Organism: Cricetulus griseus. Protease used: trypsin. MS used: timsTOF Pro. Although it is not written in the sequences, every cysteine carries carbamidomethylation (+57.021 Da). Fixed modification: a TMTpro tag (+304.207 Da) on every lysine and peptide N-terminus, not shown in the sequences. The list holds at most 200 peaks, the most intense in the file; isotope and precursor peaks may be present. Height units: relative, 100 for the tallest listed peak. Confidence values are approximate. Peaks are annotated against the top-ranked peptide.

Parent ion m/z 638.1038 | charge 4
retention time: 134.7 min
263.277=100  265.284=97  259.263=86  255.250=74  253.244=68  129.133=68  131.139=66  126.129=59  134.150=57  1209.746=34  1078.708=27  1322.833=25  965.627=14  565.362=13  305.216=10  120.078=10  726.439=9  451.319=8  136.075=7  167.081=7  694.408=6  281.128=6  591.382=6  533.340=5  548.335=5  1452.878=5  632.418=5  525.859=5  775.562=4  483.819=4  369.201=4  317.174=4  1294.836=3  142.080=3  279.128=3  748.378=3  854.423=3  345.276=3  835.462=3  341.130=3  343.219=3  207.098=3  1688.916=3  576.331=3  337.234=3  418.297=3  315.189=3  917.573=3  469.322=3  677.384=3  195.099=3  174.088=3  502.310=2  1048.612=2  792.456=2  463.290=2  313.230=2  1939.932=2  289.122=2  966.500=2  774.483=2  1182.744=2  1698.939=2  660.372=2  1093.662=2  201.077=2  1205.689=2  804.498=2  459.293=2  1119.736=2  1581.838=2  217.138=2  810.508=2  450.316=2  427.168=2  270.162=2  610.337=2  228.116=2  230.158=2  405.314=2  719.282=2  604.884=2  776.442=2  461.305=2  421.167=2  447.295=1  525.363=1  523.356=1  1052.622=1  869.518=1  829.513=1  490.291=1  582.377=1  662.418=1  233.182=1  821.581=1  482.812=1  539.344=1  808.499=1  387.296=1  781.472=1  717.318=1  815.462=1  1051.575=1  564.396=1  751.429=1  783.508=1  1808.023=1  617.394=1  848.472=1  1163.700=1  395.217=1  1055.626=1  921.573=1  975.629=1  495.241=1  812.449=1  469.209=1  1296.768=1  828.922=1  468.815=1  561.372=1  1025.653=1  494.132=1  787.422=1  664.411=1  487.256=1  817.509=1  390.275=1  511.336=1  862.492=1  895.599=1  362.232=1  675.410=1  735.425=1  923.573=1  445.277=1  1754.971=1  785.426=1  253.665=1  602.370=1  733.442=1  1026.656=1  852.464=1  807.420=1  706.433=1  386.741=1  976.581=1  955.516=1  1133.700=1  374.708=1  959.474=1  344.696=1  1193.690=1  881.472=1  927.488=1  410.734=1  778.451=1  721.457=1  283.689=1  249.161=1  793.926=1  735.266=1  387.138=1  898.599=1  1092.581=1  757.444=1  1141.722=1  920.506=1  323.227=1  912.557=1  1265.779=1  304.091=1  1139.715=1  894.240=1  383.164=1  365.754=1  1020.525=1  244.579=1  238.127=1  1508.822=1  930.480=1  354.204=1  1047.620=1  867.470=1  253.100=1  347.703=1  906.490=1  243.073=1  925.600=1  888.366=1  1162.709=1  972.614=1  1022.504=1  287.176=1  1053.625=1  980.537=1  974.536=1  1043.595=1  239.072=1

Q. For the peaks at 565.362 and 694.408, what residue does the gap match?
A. Measured gap 129.046 versus residue mass 129.043: a match to glutamate (E).

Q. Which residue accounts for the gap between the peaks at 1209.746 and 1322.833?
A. The gap amounts to 113.087; the matching residue is leucine or isoleucine (L/I) at residue mass 113.084.

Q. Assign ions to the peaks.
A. 451.319: y1, 565.362: y2, 694.408: y3, 347.703: y3++, 418.297: b1, 965.627: b3, 1078.708: b4, 1209.746: b5, 1322.833: b6, 726.439: b7++, 1754.971: b10, 548.335: y2-NH3, 677.384: y3-NH3, 1294.836: a6, 305.216: whole tag, 126.129: reporter, 129.133: reporter, 131.139: reporter, 134.150: reporter

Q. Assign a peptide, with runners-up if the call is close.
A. IDKLMIEMDGTENK
Confidence: 90%

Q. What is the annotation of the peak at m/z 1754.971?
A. Identity of m/z 1754.971: b10 - the first 10 residues (IDKLMIEMDG), charge 1+.

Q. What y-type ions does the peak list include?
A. y1, y2 and y3.

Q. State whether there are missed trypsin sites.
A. 1: after K3.